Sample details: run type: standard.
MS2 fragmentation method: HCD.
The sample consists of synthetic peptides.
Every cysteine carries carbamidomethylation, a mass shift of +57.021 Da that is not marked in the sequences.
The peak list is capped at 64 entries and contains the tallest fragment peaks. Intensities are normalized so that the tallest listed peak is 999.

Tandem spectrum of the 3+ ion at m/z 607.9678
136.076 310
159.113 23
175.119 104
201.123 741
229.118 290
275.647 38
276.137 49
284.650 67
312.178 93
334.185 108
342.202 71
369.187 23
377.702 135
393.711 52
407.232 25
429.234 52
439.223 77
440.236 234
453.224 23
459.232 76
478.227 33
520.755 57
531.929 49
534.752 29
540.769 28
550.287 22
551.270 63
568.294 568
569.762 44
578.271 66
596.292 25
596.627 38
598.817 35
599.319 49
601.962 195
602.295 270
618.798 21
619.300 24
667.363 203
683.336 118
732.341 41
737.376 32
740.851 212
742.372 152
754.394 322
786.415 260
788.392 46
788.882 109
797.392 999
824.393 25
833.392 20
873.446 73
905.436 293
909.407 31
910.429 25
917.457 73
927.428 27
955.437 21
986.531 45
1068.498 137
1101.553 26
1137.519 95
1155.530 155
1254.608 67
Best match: DILDREYYSVQQHR
Estimated confidence: 99%
Monoisotopic mass: 1820.8806 Da; Share of listed intensity explained: 87%; Order not shown by the fragments: D1-I2, R5-E6
Identified fragments: {"136.076": "imm Y", "175.119": "y1", "201.123": "a2", "229.118": "b2", "276.137": "y4-NH3++", "284.650": "y4++", "312.178": "y2", "334.185": "y5++", "342.202": "b3", "369.187": "y6-NH3++", "377.702": "y6++", "439.223": "b4-H2O", "440.236": "y3", "453.224": "b7++", "459.232": "y7++", "478.227": "internal YSVQ", "531.929": "y12+++", "534.752": "b8++", "540.769": "y8++", "550.287": "y4-H2O", "551.270": "y4-NH3", "568.294": "y4", "578.271": "b9++", "601.962": "parent-H2O+++", "602.295": "parent-NH3+++", "618.798": "b10-H2O++", "619.300": "b10-H2O++ isotope", "667.363": "y5", "683.336": "y10++", "732.341": "y11-NH3++", "740.851": "y11++", "742.372": "b6", "754.394": "y6", "788.392": "y12-H2O++", "788.882": "y12-NH3++", "797.392": "y12++", "824.393": "b13++", "905.436": "b7", "917.457": "y7", "1068.498": "b8", "1137.519": "b9-H2O", "1155.530": "b9", "1254.608": "b10"}